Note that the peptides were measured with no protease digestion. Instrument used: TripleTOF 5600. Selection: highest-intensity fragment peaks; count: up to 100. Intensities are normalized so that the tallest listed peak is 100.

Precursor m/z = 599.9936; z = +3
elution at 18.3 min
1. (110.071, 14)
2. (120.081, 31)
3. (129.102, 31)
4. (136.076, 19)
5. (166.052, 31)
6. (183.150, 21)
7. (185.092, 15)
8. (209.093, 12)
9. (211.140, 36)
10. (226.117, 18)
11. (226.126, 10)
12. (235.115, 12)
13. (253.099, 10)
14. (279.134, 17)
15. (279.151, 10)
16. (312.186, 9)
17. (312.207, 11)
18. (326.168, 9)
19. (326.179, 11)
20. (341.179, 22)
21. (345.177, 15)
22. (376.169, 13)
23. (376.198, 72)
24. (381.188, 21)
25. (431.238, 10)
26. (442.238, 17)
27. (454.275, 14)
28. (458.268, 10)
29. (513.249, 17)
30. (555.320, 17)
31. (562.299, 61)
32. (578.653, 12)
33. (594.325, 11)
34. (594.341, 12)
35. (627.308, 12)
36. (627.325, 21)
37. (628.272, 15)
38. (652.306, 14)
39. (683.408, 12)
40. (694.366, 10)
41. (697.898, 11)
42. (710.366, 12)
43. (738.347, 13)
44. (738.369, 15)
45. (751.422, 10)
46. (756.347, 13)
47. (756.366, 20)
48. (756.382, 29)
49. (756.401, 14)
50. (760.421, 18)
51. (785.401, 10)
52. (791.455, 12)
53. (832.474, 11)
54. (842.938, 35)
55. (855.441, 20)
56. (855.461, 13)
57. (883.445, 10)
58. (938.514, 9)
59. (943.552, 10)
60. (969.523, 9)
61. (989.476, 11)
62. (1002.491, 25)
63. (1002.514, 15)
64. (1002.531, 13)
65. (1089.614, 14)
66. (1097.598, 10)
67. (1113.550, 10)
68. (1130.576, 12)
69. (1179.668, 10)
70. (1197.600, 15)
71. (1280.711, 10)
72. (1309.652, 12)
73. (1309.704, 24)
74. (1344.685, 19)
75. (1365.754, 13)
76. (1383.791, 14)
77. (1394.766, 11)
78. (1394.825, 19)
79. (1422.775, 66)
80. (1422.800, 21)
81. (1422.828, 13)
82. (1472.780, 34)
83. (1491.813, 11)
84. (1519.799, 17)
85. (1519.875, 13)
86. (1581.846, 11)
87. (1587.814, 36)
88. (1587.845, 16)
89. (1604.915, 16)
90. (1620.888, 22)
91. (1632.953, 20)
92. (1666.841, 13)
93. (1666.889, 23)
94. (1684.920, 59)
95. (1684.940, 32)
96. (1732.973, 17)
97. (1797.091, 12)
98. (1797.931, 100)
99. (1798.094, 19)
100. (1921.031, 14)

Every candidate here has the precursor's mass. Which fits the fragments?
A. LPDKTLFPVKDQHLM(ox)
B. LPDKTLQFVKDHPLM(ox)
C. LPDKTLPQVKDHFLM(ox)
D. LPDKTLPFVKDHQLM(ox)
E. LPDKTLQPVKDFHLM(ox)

Choose B, LPDKTLQFVKDHPLM(ox).

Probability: 99%
Interpreted peaks: 166.052 is y1, 279.134 is y2, 376.198 is y3, 513.249 is y4, 628.272 is y5, 756.366 is y6, 855.441 is y7, 1002.514 is y8, 1130.576 is y9, 1344.685 is y11, 1472.780 is y12, 1587.814 is y13, 1684.920 is y14, 842.938 is y14^2, 562.299 is y14^3, 211.140 is b2, 326.168 is b3, 454.275 is b4, 555.320 is b5, 943.552 is b8, 1422.775 is b12, 1519.799 is b13, 760.421 is b13^2, 1632.953 is b14, 738.369 is y6-18, 938.514 is y8-64, 1113.550 is y9-17, 1179.668 is y10-64, 1280.711 is y11-64, 785.401 is y13-18^2, 1620.888 is y14-64, 1666.841 is y14-18, 326.179 is b6-17^2, 751.422 is b13-18^2, 183.150 is a2, 1394.766 is a12, 1491.813 is a13, 1604.915 is a14, 578.653 is parent-64^3, 594.325 is parent-17^3, 235.115 is int(HP), 341.179 is int(PDK), 345.177 is int(DKT), 381.188 is int(KDH), 458.268 is int(DKTL), 110.071 is imm. H, 120.081 is imm. F